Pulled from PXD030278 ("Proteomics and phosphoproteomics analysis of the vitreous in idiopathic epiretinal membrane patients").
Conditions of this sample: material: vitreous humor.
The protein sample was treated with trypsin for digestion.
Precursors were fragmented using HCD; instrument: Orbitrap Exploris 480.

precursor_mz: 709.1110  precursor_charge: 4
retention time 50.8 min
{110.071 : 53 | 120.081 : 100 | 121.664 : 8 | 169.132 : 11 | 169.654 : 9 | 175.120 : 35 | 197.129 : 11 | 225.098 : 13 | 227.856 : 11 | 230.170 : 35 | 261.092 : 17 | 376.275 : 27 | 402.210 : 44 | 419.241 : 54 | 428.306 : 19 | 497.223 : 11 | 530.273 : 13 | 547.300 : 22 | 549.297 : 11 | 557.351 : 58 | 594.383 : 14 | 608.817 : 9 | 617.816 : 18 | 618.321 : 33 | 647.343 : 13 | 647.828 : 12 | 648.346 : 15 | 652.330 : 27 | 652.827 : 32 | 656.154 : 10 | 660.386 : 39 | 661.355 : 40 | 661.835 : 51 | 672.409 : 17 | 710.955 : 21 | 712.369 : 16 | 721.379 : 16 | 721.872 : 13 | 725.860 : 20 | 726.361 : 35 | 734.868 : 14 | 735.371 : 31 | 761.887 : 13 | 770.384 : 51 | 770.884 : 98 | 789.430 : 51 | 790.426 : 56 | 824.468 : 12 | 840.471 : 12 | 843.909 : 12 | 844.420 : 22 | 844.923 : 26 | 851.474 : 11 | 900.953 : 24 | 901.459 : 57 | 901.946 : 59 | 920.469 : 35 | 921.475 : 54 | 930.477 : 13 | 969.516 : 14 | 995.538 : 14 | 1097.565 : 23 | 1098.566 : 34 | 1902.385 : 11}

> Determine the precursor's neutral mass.
(m/z − 1.00728) × 4 = 2832.415 Da.

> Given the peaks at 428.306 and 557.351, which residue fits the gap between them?
The two peaks differ by 129.045; this matches glutamate (E), residue mass 129.043.

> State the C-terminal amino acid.
Arginine, symbol R.

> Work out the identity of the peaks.
imm(H): 110.07
imm(F): 120.08
y1+: 175.12
HS internal: 225.10
intact tag: 230.17
ME internal: 261.09
y3-NH3+: 402.21
y3+: 419.24
b2+: 428.31
y4-NH3+: 530.27
y4+: 547.30
b3+: 557.35
b9-H2O++: 608.82
b9++: 617.82
y10++: 647.83
b10-H2O++: 652.33
b10-NH3++: 652.83
y5+: 660.39
b11-H2O++: 725.86
b11-NH3++: 726.36
b11++: 734.87
b12-NH3++: 761.89
b12++: 770.38
y6+: 789.43
b6+: 840.47
b13++: 843.91
b14++: 900.95
y7+: 920.47
b8+: 1097.57

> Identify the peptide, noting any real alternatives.
#1 (+229.16)-VVEPGEQEHSFAFNIMEIQPFR	99%

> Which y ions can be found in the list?
y1, y3, y4, y5, y6, y7 and y10.

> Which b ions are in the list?
b2, b3, b6, b8, b9, b11, b12, b13 and b14.